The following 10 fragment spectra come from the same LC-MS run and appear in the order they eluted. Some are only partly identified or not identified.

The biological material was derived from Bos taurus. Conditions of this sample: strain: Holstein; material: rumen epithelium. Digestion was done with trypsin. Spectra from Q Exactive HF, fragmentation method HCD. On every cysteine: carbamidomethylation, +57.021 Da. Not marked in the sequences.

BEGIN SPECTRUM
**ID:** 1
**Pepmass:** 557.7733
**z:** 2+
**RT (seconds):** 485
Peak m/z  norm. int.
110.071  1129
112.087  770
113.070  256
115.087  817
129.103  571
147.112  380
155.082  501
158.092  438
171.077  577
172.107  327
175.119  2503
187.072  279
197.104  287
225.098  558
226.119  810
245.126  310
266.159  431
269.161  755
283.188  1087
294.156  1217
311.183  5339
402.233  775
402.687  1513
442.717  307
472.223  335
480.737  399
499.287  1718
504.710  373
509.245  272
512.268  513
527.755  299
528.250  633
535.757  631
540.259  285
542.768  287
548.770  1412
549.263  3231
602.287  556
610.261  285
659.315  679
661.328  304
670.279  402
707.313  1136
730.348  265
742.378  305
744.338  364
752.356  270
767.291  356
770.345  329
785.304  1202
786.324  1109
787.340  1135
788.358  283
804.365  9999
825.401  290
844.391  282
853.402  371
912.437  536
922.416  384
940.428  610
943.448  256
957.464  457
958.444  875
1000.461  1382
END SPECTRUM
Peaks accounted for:
- y1, 175.12
- y5, 610.26
- y6, 707.31
- y7, 804.37
- y7++, 402.69
- y8++, 480.74
- y9++, 509.25
- b2, 155.08
- b3, 311.18
- b7, 752.36
- b8, 853.40
- b9, 940.43
- y1-NH3, 158.09
- y2-NH3, 245.13
- y7-NH3, 787.34
- y8-NH3, 943.45
- y8-NH3++, 472.22
- y9-NH3, 1000.46
- b3-NH3, 294.16
- b9-H2O, 922.42
- a3, 283.19
- a8, 825.40
- a9, 912.44
- precursor-H2O++, 548.77
- precursor-NH3++, 549.26
- imm R-NH3, 112.09
Top hit: PGRPPSCTSR
Conf.: 99%

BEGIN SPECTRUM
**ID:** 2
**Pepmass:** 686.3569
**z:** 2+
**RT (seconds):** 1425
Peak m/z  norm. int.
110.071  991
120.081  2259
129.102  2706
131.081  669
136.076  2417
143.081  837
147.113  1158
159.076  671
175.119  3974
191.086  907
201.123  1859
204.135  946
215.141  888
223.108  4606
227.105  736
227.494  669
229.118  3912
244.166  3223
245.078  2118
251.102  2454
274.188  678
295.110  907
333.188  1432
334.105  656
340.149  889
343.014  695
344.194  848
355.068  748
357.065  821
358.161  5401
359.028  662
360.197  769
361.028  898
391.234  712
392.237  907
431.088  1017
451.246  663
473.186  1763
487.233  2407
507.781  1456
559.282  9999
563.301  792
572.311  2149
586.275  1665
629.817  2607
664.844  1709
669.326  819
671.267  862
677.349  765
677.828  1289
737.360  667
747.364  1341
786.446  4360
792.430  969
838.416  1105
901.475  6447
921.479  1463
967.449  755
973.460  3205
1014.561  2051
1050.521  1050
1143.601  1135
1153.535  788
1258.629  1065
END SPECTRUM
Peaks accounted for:
- y1, 175.12
- y3, 333.19
- y5, 559.28
- y6++, 344.19
- y7, 786.45
- y8, 901.48
- y8++, 451.25
- y9, 1014.56
- y9++, 507.78
- y10, 1143.60
- y10++, 572.31
- y11, 1258.63
- y11++, 629.82
- b2, 229.12
- b3, 358.16
- b5, 586.28
- y10-H2O++, 563.30
- b3-H2O, 340.15
- a2, 201.12
- precursor-H2O++, 677.35
- int(GT-CO), 131.08
- int(GT), 159.08
- int(DE), 245.08
- int(DELD), 473.19
Top hit: IDELDVKPEGTR
Conf.: 99%

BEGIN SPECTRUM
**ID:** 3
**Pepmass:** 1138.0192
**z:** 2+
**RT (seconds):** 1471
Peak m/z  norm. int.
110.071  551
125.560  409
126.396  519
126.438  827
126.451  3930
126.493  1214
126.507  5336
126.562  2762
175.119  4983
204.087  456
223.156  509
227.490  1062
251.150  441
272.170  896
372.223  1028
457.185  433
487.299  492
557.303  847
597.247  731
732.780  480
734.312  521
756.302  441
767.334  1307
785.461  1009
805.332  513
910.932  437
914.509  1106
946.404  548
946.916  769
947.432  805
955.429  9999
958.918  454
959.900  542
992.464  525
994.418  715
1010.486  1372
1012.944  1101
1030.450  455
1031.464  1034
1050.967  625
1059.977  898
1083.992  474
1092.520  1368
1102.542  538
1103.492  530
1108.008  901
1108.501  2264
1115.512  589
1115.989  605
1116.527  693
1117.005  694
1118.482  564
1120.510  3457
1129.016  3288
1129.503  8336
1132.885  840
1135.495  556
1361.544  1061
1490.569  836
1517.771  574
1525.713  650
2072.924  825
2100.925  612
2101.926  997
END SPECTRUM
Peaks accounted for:
- y1, 175.12
- y4, 487.30
- y7, 785.46
- y8, 914.51
- y16++, 955.43
- y17++, 1012.94
- b2, 251.15
- b5, 597.25
- b6, 734.31
- b7, 805.33
- b11, 1361.54
- b12, 1490.57
- b16++, 958.92
- b17++, 994.42
- b18, 2100.93
- b18++, 1050.97
- y16-NH3++, 946.92
- a2, 223.16
- a18, 2072.92
- precursor-H2O++, 1129.02
- precursor-NH3++, 1129.50
- imm H, 110.07
- b18 13C, 2101.93
Top hit: HIDCAHAYQNEEQIGQAIR with a sodium ion in place of a proton (+21.982 Da); the site is not settled
Conf.: 90%

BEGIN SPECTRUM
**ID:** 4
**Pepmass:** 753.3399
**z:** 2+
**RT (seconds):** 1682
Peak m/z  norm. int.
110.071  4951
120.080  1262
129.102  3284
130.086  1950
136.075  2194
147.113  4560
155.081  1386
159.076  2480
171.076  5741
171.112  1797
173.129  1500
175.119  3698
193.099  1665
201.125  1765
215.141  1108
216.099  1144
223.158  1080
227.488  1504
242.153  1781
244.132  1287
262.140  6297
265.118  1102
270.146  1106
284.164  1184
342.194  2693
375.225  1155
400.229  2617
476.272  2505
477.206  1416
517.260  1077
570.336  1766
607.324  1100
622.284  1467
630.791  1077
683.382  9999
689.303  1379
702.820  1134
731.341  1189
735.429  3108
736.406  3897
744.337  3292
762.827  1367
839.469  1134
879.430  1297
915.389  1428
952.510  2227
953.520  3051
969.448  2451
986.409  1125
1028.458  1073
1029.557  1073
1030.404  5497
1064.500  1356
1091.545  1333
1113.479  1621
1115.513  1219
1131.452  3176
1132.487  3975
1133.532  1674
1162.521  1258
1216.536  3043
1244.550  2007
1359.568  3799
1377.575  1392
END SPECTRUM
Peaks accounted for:
- y1, 147.11
- y2, 262.14
- y3, 375.23
- y4, 476.27
- y8, 969.45
- y10++, 630.79
- y12++, 702.82
- b2, 159.08
- b8, 915.39
- b9, 1030.40
- b10, 1131.45
- b11, 1244.55
- b12, 1359.57
- y1-H2O, 129.10
- y1-NH3, 130.09
- y2-H2O, 244.13
- y10-NH3++, 622.28
- precursor-H2O++, 744.34
- imm Y, 136.08
Top hit: TGSQYDIQDTIDK + a sodium ion in place of a proton (+21.982 Da) (site open)
Conf.: 90%

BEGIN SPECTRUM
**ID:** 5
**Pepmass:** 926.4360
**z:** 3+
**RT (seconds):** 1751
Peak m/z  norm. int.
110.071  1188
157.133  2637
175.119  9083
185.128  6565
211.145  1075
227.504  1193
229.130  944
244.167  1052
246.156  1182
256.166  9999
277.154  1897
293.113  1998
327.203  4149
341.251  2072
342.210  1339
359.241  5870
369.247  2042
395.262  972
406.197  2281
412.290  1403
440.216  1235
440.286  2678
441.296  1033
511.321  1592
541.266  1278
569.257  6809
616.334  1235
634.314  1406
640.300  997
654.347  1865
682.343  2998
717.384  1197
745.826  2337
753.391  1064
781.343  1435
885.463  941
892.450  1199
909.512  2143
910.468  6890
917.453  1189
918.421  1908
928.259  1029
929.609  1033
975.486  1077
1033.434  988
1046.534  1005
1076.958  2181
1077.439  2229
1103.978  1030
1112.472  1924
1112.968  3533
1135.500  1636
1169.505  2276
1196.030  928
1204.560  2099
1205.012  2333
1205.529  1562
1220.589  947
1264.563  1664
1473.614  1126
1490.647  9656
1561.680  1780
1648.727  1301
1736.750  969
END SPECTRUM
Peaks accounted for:
- y2, 244.17
- y5, 616.33
- y6, 717.38
- y8, 975.49
- y9, 1135.50
- y10, 1264.56
- y12, 1490.65
- y12++, 745.83
- y13, 1561.68
- y13++, 781.34
- y14, 1648.73
- y18++, 1033.43
- y19++, 1076.96
- y20++, 1112.47
- b2, 185.13
- b3, 256.17
- b4, 369.25
- b5, 440.29
- y12-NH3, 1473.61
- y22-NH3++, 1196.03
- b10-H2O, 909.51
- a2, 157.13
- a5, 412.29
- int(AAIA), 327.20
- y20++ 13C, 1112.97
Top hit: LAAIALASSENSSAPEECEETSERPK picked at isotope +1
Conf.: 35%
Next best: LAAIALASSEN(deam)SSAPEECEETSERPK [25%]

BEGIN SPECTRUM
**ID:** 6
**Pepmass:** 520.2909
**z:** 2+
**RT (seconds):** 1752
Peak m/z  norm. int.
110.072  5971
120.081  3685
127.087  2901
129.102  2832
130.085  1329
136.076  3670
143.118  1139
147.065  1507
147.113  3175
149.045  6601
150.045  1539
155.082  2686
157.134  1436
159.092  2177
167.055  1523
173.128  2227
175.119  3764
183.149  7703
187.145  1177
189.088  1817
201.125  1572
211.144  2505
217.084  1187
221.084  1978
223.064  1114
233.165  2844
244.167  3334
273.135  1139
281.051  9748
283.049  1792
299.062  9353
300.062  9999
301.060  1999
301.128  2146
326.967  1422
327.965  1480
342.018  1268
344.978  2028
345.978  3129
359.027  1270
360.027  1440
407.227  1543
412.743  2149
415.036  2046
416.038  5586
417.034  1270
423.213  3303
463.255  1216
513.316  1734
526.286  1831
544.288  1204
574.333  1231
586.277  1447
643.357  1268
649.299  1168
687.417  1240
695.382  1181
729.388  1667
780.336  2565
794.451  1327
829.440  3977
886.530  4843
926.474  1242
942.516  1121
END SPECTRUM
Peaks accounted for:
- y1, 147.11
- y2, 244.17
- y3, 407.23
- y4, 544.29
- y5, 643.36
- y6, 829.44
- y7, 942.52
- b2, 211.14
- y1-H2O, 129.10
- y1-NH3, 130.09
- y7-NH3++, 463.26
- a2, 183.15
- int(WVH), 423.21
- int(WVHY), 586.28
- imm H, 110.07
- imm Y, 136.08
- imm W, 159.09
Top hit: PLWVHYPK
Conf.: 99%

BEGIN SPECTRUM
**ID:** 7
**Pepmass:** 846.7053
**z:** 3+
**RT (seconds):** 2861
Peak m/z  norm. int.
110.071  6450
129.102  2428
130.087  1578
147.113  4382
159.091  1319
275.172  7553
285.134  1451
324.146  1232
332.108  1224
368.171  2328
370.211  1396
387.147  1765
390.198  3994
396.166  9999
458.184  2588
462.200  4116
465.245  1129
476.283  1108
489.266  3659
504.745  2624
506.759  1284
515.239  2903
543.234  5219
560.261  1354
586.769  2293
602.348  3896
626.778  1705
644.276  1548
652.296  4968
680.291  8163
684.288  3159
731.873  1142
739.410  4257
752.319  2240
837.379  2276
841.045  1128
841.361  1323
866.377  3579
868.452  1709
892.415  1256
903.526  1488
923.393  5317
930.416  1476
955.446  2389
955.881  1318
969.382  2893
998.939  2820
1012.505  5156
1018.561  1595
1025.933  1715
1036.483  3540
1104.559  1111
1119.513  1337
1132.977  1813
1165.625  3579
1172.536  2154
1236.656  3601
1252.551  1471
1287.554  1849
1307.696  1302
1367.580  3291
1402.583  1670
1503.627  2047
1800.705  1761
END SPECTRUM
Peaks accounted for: no assignments
Top hit: not identified

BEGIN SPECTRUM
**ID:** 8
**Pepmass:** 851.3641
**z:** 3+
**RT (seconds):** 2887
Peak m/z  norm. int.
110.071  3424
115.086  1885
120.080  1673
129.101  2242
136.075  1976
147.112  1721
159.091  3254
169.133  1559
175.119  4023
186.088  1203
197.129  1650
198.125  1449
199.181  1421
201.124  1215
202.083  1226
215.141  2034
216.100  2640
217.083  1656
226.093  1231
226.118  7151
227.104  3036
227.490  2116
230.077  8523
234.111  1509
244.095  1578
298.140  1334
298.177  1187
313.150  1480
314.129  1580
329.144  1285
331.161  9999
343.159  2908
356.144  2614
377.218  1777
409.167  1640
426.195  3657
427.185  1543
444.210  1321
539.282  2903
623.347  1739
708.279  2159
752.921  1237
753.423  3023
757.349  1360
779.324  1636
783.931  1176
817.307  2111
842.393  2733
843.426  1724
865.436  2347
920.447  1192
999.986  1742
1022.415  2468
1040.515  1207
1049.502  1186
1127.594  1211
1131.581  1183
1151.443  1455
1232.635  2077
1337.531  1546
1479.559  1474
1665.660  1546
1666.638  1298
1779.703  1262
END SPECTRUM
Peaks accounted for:
- y2, 234.11
- y3, 331.16
- y6, 708.28
- y7, 779.32
- y10, 1022.42
- y11, 1151.44
- y13, 1337.53
- b2, 230.08
- b3, 343.16
- b4, 444.21
- y2-H2O, 216.10
- y2-NH3, 217.08
- y3-H2O, 313.15
- y3-NH3, 314.13
- b4-H2O, 426.20
- b4-NH3, 427.19
- b5-H2O, 539.28
- a2, 202.08
- int(EGG), 244.10
- int(EAP), 298.14
- imm W, 159.09
Top hit: DNLTLWTADNAGEEGGEAPEEPQS with a sodium ion in place of a proton (+21.982 Da) (unlocalised)
Conf.: 40%

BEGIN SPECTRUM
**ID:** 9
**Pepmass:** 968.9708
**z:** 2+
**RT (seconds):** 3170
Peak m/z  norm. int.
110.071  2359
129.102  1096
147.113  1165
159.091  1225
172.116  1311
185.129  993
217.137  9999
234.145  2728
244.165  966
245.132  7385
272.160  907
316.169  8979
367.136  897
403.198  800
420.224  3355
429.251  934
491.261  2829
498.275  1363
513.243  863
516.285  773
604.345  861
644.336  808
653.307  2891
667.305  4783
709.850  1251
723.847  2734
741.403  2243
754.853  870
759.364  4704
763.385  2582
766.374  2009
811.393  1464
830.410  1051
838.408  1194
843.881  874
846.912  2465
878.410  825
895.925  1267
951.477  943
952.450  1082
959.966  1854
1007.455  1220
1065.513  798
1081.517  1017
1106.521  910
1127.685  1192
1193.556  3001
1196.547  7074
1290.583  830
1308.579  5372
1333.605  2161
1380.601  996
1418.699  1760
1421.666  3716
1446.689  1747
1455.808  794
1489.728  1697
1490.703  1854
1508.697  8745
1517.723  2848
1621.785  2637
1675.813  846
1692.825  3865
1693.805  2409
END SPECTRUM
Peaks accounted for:
- y1, 147.11
- y2, 234.15
- y3, 420.22
- y4, 491.26
- y5, 604.35
- y6, 741.40
- y8, 1007.46
- y9, 1106.52
- y10, 1193.56
- y11, 1308.58
- y12, 1421.67
- y13, 1508.70
- y13++, 754.85
- y14, 1621.79
- y14++, 811.39
- y15, 1692.83
- y15++, 846.91
- b2, 245.13
- b3, 316.17
- b4, 429.25
- b5, 516.29
- b10, 1081.52
- b11, 1196.55
- b12, 1333.61
- b12++, 667.31
- b13, 1446.69
- b13++, 723.85
- b14, 1517.72
- b14++, 759.36
- b16++, 895.93
- y1-H2O, 129.10
- y3-NH3, 403.20
- b5-H2O, 498.28
- a2, 217.14
- a13, 1418.70
- a14, 1489.73
- precursor-H2O++, 959.97
- int(IA), 185.13
- int(ALS), 272.16
- imm H, 110.07
- imm W, 159.09
Top hit: MIALSIDSVEDHLAWSK and a sodium ion in place of a proton (+21.982 Da), position not fixed by the fragments
Conf.: 90%

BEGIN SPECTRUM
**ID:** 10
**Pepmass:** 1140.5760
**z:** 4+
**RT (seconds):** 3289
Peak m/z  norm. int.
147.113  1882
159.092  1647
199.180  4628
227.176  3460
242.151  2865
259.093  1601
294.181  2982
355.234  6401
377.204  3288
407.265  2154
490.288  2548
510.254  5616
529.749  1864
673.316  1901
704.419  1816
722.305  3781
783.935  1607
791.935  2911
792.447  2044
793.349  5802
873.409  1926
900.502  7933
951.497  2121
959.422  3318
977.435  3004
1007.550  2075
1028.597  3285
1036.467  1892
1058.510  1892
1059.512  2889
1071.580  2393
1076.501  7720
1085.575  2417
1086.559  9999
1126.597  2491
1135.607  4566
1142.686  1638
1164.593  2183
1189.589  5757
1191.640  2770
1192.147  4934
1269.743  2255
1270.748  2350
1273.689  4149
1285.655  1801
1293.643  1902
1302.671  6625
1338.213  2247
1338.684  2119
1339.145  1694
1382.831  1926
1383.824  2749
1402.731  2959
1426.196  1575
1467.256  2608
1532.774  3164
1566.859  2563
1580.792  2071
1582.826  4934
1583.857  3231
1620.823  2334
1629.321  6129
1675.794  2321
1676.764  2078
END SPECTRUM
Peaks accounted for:
- y1, 147.11
- y2, 294.18
- y3, 407.27
- y13, 1566.86
- y13++, 783.94
- y27++, 1580.79
- y28++, 1629.32
- y28+++, 1086.56
- b7, 793.35
- b9, 977.44
- b10, 1076.50
- b11, 1189.59
- b12, 1302.67
- y28-NH3++, 1620.82
- b9-H2O, 959.42
- b12-NH3, 1285.66
- imm W, 159.09
Top hit: APFTNFDPSVLLPP(ox)SLDYWAYSGSLTHPPLHESVTWIIFK
Conf.: 10%
Next best: APFTNFDPSVLLPPSLDYWAYSGSLTHP(ox)PLHESVTWIIFK [10%]; APFTNFDPSVLLPPSLDYWAYSGSLTHPP(ox)LHESVTWIIFK [10%]